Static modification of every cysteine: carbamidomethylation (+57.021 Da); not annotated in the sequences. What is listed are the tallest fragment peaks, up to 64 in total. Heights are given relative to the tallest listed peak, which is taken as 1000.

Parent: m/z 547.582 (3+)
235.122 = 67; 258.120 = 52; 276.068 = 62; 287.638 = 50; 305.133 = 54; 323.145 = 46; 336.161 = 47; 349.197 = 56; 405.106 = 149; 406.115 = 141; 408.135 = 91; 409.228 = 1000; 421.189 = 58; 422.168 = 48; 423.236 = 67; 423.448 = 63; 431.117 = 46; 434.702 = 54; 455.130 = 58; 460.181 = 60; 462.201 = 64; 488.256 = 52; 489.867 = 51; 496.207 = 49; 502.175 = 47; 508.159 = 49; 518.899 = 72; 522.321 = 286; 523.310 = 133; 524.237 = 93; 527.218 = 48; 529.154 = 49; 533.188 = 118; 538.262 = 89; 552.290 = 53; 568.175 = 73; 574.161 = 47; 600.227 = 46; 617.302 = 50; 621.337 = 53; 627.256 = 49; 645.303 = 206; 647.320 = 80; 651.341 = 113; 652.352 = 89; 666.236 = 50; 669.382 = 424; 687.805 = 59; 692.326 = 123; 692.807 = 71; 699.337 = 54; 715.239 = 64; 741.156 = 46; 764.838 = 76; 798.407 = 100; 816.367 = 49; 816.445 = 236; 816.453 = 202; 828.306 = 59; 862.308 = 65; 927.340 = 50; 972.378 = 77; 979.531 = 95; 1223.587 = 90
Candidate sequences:
  AWCDEYFFLPHR (prob. 99%)
Chemical formula: C78H101N19O19S; Bond coverage: 8 of 11; Stretches of unproven order: A1-W2, P10-R12
Annotated peaks:
258.120: b2
405.106: internal-CDE
409.228: y3
522.321: y4
533.188: b4
568.175: internal-CDEY
652.352: y5-NH3
669.382: y5
816.453: y6
979.531: y7
1223.587: y9

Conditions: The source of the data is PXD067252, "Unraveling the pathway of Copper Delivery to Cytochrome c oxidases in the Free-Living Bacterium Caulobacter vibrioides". The specimen is from Caulobacter vibrioides NA1000. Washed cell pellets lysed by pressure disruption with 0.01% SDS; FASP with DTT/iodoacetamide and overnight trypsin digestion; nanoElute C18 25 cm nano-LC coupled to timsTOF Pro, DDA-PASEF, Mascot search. Conditions of this sample: strain: NA1000; material: whole cells. Digestion of the proteins employed trypsin. Run on timsTOF Pro.